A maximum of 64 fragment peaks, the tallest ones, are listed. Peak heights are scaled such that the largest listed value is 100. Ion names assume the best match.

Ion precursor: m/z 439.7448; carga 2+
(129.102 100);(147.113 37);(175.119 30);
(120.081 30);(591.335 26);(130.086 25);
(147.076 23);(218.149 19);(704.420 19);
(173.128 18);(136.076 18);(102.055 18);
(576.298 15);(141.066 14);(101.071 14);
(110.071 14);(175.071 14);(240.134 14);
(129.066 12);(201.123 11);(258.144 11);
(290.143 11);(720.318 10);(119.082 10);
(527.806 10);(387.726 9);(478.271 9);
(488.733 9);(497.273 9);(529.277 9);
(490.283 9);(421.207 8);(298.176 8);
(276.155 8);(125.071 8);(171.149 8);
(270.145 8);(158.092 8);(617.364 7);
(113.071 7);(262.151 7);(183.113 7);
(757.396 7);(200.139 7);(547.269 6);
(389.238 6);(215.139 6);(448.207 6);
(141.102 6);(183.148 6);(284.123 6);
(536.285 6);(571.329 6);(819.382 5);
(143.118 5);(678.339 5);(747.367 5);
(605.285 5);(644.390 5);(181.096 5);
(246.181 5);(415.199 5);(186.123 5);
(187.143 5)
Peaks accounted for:
| m/z | ion |
|---|---|
| 147.11 | y1 |
| 276.16 | y2 |
| 389.24 | y3 |
| 490.28 | y4 |
| 591.34 | y5 |
| 704.42 | y6 |
| 175.07 | b2 |
| 129.10 | y1-H2O |
| 130.09 | y1-NH3 |
| 258.14 | y2-H2O |
| 270.15 | b3-H2O |
| 147.08 | a2 |
| 102.06 | imm. E |
Rank 1: SSLTTIEK
Estimated confidence: secure
Alternative assignments: -
Mods: none
Molecular formula: C37H67N9O15
Precursor mass error: -0.7 ppm
Source protein: Solute carrier organic anion transporter family member 2A1 (Slco2a1, Q9EPT5)
Residues: 54-61
Measured neutral mass: 877.475 Da

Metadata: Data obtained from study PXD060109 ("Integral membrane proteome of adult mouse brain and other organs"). In terms of species, the sample is from Mus musculus. The peptides come from proteins digested with trypsin.